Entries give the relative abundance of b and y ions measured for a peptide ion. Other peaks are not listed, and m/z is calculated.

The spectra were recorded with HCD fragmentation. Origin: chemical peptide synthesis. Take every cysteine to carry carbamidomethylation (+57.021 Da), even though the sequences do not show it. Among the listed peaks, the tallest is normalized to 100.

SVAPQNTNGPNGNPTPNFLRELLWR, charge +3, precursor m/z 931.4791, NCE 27
- (175.1190,21.4) [y1]
- (187.1077,56.2) [b2]
- (258.1448,31.3) [b3]
- (672.3828,24.2) [y10^2+]
- (771.4330,72.5) [y12^2+]
- (962.5131,58.2) [y16^2+]
- (991.0237,90.3) [y17^2+]
- (1048.0453,63.4) [y18^2+]
- (1098.5691,54.1) [y19^2+]
- (1155.5906,50.7) [y20^2+]
- (1219.6199,28.2) [y21^2+]
- (1268.1462,100.0) [y22^2+]
- (1303.6648,23.9) [y23^2+]

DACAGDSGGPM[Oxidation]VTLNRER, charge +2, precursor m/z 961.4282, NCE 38
- (175.1190,100.0) [y1]
- (187.0713,19.5) [b2]
- (304.1616,21.7) [y2]
- (347.1020,96.4) [b3]
- (418.1391,17.1) [b4]
- (475.1606,7.5) [b5]
- (574.3056,7.3) [y4]
- (590.1875,8.5) [b6]
- (666.8381,62.9) [y12^2+]
- (687.3896,26.3) [y5]
- (788.4373,18.7) [y6]
- (791.2625,9.7) [b9]
- (903.9147,22.5) [y17^2+]

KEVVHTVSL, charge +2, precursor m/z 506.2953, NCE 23
- (132.1019,8.8) [y1]
- (219.1339,100.0) [y2]
- (258.1448,5.2) [b2]
- (297.1739,3.4) [b5^2+]
- (318.2024,10.2) [y3]
- (347.6978,34.4) [b6^2+]
- (357.2133,8.7) [b3]
- (397.2320,91.4) [b7^2+]
- (419.2500,10.1) [y4]
- (440.7480,99.4) [b8^2+]
- (456.2816,19.8) [b4]
- (556.3090,27.9) [y5]
- (593.3406,26.7) [b5]
- (655.3774,9.9) [y6]
- (694.3882,18.7) [b6]
- (754.4457,17.1) [y7]
- (793.4567,63.9) [b7]
- (880.4887,7.0) [b8]
- (883.4883,34.5) [y8]